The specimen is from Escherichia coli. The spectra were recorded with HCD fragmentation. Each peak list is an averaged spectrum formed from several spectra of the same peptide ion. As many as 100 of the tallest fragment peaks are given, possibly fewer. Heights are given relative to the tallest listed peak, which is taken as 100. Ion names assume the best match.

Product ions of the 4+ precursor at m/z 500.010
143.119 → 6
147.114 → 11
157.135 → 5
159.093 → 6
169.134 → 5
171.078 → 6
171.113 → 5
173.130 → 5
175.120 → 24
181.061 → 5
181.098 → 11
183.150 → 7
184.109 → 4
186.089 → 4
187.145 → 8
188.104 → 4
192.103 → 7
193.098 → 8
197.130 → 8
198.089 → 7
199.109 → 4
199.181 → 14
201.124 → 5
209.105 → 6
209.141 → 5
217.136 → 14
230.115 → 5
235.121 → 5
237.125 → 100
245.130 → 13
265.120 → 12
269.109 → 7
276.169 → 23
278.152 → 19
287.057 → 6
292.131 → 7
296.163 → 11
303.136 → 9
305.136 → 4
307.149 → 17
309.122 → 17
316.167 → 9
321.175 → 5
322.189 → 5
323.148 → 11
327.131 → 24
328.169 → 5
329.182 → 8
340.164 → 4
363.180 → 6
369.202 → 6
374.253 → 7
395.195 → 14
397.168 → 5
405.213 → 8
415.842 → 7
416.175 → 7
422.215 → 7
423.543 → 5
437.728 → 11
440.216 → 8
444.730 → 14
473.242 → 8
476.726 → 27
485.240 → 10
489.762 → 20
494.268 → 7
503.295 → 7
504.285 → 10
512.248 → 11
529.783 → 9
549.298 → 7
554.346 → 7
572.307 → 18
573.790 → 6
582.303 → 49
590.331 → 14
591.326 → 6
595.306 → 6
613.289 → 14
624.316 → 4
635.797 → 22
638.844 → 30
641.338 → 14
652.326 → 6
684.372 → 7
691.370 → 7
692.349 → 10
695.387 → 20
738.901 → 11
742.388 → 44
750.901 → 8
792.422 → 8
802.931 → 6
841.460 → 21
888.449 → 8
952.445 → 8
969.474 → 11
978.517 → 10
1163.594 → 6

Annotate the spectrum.
175.12: y1, 237.13: a2, 265.12: b2, 276.17: y2, 321.18: y5^2, 323.15: internal GQH, 329.18: internal SQL, 363.18: y6-17^2, 405.21: y3, 422.22: internal GQHV, 489.76: y8^2, 504.29: y4, 573.79: y10-17^2, 582.30: y10^2, 624.32: y5-17, 638.84: y11^2, 641.34: y5, 695.39: y12^2, 742.39: y6, 750.90: y13-17^2, 802.93: y14^2, 841.46: y7, 978.52: y8, 1163.59: y10

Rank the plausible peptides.
TYQSQLIGQHVTHVETR (confidence 99%)

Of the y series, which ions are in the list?
y1, y2, y3, y4, y5, y6, y7, y8, y10, y11, y12 and y14.

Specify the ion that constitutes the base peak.
At m/z 237.125: a2, corresponding to the first 2 residues (TY), charge 1+, minus CO.